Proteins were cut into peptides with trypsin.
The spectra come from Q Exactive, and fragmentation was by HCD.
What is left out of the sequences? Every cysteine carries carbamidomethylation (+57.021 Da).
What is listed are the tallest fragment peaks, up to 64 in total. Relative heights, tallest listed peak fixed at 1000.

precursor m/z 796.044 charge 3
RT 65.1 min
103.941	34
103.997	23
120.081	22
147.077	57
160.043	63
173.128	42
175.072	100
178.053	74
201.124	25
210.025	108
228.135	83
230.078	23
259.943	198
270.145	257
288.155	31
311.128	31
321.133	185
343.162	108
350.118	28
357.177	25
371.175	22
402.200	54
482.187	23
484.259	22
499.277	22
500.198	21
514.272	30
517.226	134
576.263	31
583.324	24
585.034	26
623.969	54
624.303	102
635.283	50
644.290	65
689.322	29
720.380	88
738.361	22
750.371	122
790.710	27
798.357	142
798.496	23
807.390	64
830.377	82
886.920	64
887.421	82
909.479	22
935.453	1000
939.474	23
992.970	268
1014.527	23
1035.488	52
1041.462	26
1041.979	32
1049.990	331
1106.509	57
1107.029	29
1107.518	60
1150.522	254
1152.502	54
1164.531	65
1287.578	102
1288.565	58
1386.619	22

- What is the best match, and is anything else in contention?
  SSLNDPLCLVHPSSETCNSIR (prob. 99%)

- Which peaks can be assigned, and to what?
  750.371 is y(6) | 1150.522 is y(10) | 1287.578 is y(11) +H | 644.290 is y(11)^2 | 1386.619 is y(12) +V | 830.377 is y(14)^2 +CL | 886.920 is y(15)^2 +L | 935.453 is y(16)^2 +P | 992.970 is y(17)^2 +D | 1049.990 is y(18)^2 +N | 175.072 is b(2) +SS | 288.155 is b(3) +L | 402.200 is b(4) +N | 517.226 is b(5) +D | 1106.509 is b(20)^2 | 635.283 is y(11)-18^2 | 270.145 is b(3)-18 | 500.198 is b(5)-17 | 1041.462 is b(19)-17^2 | 147.077 is a(2) | 173.128 is internal SL-28 | 201.124 is internal SL | 228.135 is internal LN | 230.078 is internal ND | 343.162 is internal LND | 371.175 is internal PLC | 484.259 is internal PLCL | 887.421 is y(15)^2 13C

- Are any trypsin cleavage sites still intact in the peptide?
  No.

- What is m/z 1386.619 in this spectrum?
  The signal at m/z 1386.619 is annotated y(12): the last 12 residues (VHPSSETCNSIR), charge 1+.

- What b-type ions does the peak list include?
  b2, b3, b4, b5 and b20.

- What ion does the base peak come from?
  The peak at m/z 935.453 belongs to y(16)^2, i.e. the last 16 residues (PLCLVHPSSETCNSIR), charge 2+.